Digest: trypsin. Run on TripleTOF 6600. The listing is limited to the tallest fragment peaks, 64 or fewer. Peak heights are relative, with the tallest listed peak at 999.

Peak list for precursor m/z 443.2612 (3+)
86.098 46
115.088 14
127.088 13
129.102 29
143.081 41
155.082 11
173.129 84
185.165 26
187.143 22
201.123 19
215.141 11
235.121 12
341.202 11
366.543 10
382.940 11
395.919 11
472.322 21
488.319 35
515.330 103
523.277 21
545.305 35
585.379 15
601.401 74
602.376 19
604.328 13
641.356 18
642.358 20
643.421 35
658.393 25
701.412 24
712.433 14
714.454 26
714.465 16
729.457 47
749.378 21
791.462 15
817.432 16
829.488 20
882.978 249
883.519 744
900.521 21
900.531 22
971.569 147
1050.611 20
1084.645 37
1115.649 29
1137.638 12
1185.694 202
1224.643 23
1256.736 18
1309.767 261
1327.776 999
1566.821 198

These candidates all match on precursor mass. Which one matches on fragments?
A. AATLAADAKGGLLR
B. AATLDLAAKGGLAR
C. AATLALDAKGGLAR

Option A.

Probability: 99%
Annotation: y5 (515.330), y6 (643.421), y7 (714.465), y8 (829.488), y9 (900.531), y10 (971.569), y11 (1084.645), y12 (1185.694), y13 (1256.736), b2 (143.081), a2 (115.088), p (1327.776), imm L/I (86.098)